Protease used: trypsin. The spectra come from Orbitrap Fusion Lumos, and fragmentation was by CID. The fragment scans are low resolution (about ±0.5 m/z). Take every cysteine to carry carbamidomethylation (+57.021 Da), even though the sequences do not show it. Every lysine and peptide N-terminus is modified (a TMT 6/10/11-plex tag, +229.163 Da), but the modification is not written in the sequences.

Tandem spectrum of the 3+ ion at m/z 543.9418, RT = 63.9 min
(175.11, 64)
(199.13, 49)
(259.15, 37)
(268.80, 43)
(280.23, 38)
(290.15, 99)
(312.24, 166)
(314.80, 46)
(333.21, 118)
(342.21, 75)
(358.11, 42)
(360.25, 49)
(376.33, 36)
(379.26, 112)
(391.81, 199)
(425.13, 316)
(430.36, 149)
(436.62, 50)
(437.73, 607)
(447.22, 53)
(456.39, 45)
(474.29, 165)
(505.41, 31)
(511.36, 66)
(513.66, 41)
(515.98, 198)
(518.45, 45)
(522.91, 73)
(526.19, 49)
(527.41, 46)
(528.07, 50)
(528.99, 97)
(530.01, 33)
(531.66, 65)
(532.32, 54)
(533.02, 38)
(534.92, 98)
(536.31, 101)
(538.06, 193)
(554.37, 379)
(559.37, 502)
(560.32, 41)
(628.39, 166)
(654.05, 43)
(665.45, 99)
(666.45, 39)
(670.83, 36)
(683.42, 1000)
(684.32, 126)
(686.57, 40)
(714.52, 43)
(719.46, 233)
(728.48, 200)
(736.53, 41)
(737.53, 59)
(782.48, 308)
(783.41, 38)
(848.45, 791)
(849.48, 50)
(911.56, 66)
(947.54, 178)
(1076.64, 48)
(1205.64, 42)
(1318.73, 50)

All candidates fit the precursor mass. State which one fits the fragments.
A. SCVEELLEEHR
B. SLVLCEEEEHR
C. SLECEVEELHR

SLECEVEELHR, listed as C. The matched b and y ions number 8 for A, 6 for B and 20 for C.

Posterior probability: 0.99
Fragment ions:
m/z 175.11: y_1
m/z 312.24: y_2
m/z 333.21: y_5-H2O(2+)
m/z 342.21: y_5(2+)
m/z 391.81: y_6(2+)
m/z 425.13: b_5(2+) or y_3
m/z 430.36: b_2
m/z 456.39: y_7(2+)
m/z 474.29: b_6(2+)
m/z 536.31: y_8(2+) or y_4-H2O
m/z 538.06: precursor-H2O(3+)
m/z 554.37: y_4
m/z 559.37: b_3
m/z 560.32: b_3 M+1
m/z 665.45: y_5-H2O
m/z 666.45: y_5-H2O M+1
m/z 683.42: y_5
m/z 684.32: y_5 M+1
m/z 719.46: b_4
m/z 728.48: b_10(2+)
m/z 782.48: y_6
m/z 783.41: y_6 M+1
m/z 848.45: b_5
m/z 849.48: b_5 M+1
m/z 911.56: y_7
m/z 947.54: b_6
m/z 1076.64: b_7
m/z 1205.64: b_8
m/z 1318.73: b_9